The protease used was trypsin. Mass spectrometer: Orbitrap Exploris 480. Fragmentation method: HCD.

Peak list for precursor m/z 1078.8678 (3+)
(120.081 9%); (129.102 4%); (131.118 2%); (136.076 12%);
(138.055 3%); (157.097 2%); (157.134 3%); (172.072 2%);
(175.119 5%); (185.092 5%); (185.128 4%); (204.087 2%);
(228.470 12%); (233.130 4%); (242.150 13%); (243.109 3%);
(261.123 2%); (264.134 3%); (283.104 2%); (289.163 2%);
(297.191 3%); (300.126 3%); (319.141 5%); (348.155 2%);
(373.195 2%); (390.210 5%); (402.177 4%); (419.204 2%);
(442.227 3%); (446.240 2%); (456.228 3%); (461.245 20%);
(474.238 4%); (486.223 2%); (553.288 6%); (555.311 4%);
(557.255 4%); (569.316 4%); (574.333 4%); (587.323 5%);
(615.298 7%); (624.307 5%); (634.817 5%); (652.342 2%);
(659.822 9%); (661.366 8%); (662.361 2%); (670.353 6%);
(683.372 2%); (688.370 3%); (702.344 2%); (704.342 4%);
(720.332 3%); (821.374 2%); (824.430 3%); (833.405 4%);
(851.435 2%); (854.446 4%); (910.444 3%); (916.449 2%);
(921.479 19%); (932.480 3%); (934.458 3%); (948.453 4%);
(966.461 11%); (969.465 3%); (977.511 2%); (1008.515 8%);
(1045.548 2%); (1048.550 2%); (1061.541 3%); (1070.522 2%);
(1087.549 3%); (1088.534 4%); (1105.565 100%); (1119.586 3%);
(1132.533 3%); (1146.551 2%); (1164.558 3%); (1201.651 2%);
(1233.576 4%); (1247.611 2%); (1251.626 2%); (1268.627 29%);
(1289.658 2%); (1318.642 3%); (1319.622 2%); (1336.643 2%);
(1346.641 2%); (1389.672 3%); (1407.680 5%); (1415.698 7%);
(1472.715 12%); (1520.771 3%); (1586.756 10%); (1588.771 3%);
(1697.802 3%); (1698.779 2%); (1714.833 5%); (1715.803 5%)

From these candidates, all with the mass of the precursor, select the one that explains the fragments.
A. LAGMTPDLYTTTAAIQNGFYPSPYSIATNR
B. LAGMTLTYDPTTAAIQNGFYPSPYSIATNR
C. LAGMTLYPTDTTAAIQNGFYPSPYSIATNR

LAGMTLTYDPTTAAIQNGFYPSPYSIATNR, labeled B. The b and y ion matches total 25 for A, 29 for B and 26 for C.

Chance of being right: 0.99
Fragment annotation: 120.081: imm. F | 136.076: imm. Y | 157.097: internal PS-CO | 157.134: a2 | 172.072: internal NG | 175.119: y1 | 185.092: internal PS | 185.128: b2 | 233.130: internal YP-CO | 242.150: b3 | 243.109: internal QN | 261.123: internal YP | 289.163: y2 | 319.141: internal NGF | 348.155: internal YPS | 373.195: b4 | 390.210: y3 | 442.227: internal PTTAA | 456.228: b5-H2O | 461.245: y4 | 474.238: b5 | 553.288: y10^2+ | 555.311: internal PTTAAI | 569.316: b6-H2O | 574.333: y5 | 587.323: b6 | 634.817: y11^2+ | 661.366: y6 | 670.353: b7-H2O | 688.370: b7 | 824.430: y7 | 851.435: b8 | 921.479: y8 | 948.453: b9-H2O | 966.461: b9 | 1008.515: y9 | 1087.549: y10-H2O | 1088.534: y10-NH3 | 1105.565: y10 | 1146.551: b11-H2O | 1164.558: b11 | 1247.611: b12-H2O | 1268.627: y11 | 1318.642: b13-H2O | 1336.643: b13 | 1389.672: b14-H2O | 1407.680: b14 | 1415.698: y12 | 1472.715: y13 | 1520.771: b15 | 1586.756: y14 | 1697.802: y15-NH3 | 1714.833: y15